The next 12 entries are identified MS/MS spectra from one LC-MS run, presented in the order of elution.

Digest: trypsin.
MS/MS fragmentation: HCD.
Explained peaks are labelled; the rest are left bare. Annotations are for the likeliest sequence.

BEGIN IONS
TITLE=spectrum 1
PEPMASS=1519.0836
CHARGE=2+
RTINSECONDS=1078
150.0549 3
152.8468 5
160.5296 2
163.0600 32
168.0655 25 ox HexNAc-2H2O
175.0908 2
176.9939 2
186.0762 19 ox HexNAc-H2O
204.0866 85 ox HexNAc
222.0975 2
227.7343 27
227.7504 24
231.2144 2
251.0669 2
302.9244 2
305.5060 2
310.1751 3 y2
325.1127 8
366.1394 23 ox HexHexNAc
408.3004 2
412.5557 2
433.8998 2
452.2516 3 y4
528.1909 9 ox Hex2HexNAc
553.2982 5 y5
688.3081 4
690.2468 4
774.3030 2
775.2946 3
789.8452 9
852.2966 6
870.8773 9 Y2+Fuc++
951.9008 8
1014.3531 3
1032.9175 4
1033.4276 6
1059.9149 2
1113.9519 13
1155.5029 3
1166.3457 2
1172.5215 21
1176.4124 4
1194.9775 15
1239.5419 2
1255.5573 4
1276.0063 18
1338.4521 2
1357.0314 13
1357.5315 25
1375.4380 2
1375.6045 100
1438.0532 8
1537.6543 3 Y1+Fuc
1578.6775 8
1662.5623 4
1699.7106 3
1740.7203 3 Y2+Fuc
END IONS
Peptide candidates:
#1 AM[Oxidation]SSN[Glycan:HexNAc2Hex8Fuc1]ETAAYK: fairly confident
Elemental formula: C118H193N15O74S; Share of listed intensity explained: 31%; Order not shown by the fragments: A1-E6, Y10-K11

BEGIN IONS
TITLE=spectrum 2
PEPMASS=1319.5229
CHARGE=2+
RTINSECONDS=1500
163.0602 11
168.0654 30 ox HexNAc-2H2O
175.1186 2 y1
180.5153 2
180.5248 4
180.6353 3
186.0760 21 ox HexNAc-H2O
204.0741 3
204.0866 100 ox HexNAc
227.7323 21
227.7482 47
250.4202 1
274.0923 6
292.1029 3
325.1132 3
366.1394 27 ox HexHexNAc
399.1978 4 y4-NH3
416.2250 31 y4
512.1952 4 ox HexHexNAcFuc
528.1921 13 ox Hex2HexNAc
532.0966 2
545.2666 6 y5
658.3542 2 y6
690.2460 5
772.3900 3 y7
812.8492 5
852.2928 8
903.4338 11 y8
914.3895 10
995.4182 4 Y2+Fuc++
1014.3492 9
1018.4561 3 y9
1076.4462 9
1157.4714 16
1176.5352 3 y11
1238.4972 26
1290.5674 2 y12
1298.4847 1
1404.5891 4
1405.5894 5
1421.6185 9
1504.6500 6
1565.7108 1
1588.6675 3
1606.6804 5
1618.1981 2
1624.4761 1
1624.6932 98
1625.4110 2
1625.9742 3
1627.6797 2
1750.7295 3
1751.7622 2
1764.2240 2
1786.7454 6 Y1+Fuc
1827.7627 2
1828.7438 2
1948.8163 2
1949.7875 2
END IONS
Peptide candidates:
#1 M[Oxidation]NGTDMNLEPGSR, glycosylated (about 1200 Da of glycan, composition uncertain): fairly confident

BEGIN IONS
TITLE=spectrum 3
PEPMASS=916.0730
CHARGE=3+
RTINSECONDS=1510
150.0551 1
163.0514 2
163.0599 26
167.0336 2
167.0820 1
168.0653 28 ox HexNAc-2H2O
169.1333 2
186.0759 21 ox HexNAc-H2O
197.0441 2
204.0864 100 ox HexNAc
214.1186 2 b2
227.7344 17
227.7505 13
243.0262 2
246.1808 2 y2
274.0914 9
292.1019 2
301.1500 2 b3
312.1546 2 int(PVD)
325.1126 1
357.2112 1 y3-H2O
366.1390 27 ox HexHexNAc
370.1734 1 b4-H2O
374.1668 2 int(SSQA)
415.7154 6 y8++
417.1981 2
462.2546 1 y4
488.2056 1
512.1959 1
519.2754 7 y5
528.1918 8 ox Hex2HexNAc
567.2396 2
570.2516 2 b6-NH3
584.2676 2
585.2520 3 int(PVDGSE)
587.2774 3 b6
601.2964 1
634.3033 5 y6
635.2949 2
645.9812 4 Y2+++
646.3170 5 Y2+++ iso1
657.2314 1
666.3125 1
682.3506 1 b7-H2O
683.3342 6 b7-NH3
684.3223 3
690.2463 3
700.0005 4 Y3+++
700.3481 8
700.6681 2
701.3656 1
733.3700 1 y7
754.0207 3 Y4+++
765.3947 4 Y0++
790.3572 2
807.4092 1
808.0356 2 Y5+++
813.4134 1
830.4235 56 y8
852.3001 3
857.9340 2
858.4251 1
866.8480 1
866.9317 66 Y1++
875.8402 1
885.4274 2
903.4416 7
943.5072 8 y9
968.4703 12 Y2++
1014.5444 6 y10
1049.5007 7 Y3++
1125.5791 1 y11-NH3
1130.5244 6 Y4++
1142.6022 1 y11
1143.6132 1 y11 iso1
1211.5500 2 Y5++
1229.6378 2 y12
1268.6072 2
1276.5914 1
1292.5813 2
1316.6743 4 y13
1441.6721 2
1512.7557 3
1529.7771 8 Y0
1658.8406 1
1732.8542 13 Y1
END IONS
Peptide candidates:
#1 VNSSQALPVDGSEVK carrying about 1216 Da of N-glycan of unsettled composition: fairly confident

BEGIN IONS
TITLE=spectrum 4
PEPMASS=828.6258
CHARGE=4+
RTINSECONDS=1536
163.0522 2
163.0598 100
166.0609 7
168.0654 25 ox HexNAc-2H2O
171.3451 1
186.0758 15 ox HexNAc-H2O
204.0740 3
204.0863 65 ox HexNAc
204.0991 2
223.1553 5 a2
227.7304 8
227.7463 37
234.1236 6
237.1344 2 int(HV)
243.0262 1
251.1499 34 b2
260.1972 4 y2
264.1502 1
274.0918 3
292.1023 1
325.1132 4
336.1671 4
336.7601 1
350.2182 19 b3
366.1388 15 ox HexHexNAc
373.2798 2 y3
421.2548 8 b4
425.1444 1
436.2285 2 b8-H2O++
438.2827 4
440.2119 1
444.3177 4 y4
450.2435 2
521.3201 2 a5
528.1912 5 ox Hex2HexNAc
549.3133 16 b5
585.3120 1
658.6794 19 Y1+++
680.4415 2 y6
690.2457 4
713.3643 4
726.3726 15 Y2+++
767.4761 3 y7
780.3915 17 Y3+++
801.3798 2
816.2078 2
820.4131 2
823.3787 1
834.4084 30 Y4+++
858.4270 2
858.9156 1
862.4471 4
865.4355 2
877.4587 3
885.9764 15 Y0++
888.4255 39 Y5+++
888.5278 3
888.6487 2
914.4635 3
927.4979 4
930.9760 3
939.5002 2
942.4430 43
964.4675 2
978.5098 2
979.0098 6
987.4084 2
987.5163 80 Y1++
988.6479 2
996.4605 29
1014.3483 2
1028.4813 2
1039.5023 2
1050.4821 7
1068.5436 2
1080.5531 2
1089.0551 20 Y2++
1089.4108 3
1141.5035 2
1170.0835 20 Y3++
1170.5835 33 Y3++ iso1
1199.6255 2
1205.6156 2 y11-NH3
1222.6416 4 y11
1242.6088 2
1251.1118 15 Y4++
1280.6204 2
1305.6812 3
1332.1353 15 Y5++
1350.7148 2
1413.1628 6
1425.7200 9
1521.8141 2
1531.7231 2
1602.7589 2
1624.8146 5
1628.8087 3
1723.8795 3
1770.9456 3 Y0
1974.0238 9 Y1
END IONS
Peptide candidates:
#1 LHVAQPENDSHVALLK, glycosylated (about 1541 Da of glycan, composition uncertain): fairly confident

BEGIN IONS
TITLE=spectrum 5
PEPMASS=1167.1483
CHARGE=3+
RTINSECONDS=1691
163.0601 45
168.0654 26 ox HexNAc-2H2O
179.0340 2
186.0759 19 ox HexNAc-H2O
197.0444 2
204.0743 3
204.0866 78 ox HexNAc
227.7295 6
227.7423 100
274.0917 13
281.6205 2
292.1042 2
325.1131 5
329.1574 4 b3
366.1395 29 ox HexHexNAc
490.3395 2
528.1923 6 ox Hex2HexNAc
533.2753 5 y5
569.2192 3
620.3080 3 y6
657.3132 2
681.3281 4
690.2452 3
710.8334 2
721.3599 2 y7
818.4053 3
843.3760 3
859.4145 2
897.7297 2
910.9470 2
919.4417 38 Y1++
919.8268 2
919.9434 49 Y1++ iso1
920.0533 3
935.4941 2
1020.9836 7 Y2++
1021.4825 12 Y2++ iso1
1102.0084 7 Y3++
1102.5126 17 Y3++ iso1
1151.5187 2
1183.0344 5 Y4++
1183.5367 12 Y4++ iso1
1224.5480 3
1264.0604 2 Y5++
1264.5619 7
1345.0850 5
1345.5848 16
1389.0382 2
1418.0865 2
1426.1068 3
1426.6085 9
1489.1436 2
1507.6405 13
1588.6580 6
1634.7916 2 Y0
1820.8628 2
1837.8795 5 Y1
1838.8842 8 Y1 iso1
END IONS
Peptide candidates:
#1 RGDLNINMTSPMGTK plus an N-glycan near 1865 Da; its composition is open: fairly confident

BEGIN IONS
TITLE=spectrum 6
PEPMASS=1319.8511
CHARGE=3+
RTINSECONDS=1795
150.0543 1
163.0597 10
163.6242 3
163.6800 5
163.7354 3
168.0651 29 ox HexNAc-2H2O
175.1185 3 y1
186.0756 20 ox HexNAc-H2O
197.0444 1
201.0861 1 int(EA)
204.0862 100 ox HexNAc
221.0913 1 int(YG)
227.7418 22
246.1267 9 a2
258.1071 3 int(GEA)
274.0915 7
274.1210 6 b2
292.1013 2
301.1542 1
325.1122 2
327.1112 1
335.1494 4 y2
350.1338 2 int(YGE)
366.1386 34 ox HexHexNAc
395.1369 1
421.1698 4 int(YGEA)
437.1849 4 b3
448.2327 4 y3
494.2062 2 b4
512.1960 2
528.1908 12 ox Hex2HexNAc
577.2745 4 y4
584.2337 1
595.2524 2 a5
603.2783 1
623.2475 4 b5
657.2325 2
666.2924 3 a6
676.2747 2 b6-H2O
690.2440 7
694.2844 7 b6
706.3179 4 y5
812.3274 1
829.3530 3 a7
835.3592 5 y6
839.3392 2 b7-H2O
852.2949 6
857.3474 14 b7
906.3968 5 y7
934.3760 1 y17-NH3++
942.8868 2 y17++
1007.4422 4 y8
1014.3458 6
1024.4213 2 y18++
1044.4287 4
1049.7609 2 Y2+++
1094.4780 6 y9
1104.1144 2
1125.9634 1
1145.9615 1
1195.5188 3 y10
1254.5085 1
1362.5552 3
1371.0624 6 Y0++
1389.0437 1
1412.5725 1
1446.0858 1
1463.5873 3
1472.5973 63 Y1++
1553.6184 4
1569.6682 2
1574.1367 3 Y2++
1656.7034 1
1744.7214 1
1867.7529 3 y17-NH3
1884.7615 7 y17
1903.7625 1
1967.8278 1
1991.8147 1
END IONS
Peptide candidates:
#1 C[Carbamidomethyl]LYGEAYPSC[Carbamidomethyl]SSGNTSTAEEELC[Carbamidomethyl]R plus an N-glycan near 1216 Da; its composition is open: fairly confident

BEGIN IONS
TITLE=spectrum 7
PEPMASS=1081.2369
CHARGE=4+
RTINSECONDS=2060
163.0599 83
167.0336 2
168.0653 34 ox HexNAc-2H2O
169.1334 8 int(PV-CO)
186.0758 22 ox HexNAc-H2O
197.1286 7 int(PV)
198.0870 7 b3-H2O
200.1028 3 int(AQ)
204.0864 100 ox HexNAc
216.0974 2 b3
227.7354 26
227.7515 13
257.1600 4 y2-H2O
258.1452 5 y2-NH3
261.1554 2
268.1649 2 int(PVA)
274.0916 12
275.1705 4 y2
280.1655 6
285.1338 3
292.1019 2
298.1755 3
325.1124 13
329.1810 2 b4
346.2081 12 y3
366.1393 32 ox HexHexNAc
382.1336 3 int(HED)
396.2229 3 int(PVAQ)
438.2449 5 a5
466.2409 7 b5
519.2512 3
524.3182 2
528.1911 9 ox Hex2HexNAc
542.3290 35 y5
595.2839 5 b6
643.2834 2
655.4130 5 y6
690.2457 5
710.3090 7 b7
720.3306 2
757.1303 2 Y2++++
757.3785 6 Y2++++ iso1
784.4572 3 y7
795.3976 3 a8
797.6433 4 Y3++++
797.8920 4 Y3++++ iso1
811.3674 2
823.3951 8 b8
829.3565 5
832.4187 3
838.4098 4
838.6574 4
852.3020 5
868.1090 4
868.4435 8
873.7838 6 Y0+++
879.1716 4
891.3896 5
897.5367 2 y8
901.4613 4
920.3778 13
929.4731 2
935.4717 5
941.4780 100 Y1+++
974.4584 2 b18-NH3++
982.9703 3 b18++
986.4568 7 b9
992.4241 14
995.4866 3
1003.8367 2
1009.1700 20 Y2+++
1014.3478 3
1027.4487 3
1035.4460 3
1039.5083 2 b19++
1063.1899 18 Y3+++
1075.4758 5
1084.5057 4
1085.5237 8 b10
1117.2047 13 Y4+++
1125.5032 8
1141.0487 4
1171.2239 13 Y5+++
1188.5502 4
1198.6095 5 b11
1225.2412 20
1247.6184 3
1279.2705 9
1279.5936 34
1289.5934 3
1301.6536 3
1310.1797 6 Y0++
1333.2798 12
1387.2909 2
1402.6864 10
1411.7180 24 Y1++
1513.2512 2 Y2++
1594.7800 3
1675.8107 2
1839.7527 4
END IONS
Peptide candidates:
#1 GSALHEDIYVLHDNGTLEIPVAQK carrying about 1703 Da of N-glycan of unsettled composition: fairly confident

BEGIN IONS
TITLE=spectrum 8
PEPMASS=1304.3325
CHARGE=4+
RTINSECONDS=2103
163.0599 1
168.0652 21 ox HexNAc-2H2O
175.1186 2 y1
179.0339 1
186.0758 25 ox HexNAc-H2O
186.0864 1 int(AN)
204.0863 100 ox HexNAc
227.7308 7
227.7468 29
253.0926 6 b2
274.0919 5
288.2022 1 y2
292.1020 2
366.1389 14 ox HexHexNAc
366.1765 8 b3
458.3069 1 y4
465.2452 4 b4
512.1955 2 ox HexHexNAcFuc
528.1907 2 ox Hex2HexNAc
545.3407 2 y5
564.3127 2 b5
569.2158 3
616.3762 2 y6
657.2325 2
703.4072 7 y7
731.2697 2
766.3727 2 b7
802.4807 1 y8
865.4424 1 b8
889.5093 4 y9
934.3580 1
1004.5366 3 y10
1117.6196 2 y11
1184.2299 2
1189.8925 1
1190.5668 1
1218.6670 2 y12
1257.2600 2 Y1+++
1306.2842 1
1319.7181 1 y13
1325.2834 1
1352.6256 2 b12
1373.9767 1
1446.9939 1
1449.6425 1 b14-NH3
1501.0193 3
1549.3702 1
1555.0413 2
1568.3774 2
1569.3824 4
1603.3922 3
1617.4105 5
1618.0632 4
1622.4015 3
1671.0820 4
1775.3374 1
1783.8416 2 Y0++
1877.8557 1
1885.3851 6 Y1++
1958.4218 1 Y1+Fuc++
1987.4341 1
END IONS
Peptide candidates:
#1 DHLVVSDVKDEDGGTYTC[Carbamidomethyl]AANTTLDSVSASAVLR carrying about 1648 Da of N-glycan of unsettled composition: fairly confident

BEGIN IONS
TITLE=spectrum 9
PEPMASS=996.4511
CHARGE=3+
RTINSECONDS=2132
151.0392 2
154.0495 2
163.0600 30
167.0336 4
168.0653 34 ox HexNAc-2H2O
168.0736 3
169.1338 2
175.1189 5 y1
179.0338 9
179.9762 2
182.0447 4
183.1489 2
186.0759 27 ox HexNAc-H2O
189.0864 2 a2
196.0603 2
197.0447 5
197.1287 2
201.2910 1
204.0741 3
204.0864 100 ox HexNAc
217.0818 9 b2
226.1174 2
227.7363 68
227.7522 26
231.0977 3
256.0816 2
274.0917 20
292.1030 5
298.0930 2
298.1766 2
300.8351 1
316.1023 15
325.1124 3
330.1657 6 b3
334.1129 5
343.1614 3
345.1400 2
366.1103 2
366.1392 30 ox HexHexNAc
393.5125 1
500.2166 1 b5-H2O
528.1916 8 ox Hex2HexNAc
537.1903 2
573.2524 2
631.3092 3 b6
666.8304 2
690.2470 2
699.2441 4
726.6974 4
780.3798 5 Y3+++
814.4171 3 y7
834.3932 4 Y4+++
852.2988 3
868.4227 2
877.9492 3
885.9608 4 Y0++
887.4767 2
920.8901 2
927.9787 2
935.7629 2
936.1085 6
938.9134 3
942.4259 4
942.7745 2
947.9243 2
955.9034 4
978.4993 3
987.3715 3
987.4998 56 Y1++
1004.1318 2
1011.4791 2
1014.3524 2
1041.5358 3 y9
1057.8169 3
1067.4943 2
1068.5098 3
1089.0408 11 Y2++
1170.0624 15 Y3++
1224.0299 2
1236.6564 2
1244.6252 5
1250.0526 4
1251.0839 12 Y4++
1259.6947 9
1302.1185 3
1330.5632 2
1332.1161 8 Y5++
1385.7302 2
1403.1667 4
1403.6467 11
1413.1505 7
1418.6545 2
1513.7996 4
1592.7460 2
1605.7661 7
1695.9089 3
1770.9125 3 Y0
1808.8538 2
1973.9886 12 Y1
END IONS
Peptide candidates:
#1 SELMGLVLNSTSNHLR plus an N-glycan near 1216 Da; its composition is open: fairly confident

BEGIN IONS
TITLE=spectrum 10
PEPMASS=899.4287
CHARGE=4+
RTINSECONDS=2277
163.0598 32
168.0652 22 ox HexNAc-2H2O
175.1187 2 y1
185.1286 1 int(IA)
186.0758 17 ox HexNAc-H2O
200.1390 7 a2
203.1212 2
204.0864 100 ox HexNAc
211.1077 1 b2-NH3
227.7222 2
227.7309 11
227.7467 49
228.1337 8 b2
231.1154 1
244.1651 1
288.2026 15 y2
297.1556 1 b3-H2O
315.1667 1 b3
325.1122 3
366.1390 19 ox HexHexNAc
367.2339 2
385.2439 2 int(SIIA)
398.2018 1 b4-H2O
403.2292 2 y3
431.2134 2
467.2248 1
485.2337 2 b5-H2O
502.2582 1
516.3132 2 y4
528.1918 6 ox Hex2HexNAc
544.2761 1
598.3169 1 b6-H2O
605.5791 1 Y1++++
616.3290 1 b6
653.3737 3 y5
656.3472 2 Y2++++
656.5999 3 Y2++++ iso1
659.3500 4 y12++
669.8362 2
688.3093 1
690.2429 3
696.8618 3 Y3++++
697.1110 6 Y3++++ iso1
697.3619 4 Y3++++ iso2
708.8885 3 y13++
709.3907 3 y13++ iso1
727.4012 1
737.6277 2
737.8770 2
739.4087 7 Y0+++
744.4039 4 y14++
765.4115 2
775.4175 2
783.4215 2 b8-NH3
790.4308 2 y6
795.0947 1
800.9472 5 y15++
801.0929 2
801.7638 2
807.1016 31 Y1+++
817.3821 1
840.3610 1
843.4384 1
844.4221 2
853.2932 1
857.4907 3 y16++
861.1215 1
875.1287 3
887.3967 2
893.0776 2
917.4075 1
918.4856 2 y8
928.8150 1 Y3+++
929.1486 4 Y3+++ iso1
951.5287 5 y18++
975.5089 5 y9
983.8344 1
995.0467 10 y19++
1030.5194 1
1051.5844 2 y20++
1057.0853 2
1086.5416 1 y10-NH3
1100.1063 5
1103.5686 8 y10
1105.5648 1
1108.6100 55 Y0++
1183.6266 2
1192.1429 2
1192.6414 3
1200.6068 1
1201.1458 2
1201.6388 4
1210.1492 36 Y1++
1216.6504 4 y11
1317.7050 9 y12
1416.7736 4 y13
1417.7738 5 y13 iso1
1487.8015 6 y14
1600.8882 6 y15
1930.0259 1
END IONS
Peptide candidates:
#1 N[Glycan:HexNAc2Hex6]LSTSIIAVTIQGGAHHLDLR: fairly confident
Elemental formula: C148H248N32O70; Share of listed intensity explained: 73%; Order not shown by the fragments: T4-S5, G14-A15

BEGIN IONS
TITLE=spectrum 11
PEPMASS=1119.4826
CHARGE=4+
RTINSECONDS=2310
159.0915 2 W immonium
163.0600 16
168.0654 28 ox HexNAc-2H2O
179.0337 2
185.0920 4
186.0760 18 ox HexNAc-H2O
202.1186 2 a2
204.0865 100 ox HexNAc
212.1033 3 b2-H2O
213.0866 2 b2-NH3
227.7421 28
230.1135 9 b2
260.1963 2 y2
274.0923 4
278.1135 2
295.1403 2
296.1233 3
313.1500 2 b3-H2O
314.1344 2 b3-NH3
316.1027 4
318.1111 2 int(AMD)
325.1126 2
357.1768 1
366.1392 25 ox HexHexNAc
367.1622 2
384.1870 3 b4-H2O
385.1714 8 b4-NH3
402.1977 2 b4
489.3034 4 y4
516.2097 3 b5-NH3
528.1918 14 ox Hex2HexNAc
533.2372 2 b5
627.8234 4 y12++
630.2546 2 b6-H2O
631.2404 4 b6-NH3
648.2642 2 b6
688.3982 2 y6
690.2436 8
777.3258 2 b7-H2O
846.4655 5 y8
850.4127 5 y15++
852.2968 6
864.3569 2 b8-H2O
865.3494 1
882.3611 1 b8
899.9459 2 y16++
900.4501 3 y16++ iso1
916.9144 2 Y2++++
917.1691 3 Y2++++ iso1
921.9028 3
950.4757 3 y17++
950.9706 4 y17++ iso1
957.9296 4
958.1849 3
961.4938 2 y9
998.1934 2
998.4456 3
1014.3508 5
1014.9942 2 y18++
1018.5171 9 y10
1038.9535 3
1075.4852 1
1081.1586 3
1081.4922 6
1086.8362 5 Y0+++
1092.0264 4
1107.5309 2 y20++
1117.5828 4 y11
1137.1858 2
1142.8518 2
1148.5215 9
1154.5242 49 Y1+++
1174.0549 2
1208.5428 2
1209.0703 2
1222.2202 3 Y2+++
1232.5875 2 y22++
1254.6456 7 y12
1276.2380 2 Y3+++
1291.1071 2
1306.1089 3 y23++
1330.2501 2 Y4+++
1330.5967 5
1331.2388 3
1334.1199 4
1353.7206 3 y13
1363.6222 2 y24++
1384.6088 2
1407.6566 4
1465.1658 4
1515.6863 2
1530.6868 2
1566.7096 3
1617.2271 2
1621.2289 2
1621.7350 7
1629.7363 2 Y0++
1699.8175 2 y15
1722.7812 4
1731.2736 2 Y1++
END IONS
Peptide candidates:
#1 QTTAMDFSYAN[Glycan:HexNAc2Hex5]ETVC[Carbamidomethyl]WVHVGDSAAQTQLK: fairly confident
Elemental formula: C186H288N40O83S2; Share of listed intensity explained: 67%; Order not shown by the fragments: Q1-T2, T3-A4, A10-N11, C15-W16, S22-A23, A24-Q25, T26-Q27, L28-K29

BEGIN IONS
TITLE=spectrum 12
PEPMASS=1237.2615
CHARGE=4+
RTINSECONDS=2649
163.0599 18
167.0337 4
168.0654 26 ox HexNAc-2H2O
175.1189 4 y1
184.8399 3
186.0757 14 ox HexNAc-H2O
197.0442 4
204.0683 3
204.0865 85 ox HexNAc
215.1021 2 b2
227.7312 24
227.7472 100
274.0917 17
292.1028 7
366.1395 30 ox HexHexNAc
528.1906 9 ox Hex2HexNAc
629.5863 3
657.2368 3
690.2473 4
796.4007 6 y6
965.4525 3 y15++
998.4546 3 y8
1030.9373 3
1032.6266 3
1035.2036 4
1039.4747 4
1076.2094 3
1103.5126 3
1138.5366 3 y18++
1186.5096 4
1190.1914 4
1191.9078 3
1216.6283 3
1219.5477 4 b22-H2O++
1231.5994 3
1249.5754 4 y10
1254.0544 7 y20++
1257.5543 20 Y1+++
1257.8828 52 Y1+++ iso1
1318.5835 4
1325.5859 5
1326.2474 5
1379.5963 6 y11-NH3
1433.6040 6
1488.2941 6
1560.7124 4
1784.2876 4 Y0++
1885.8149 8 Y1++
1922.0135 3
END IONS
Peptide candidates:
#1 DVGSGTTNNSQAC[Carbamidomethyl]AQFLEQYFHNSDLTEFMR, glycosylated (about 1378 Da of glycan, composition uncertain): fairly confident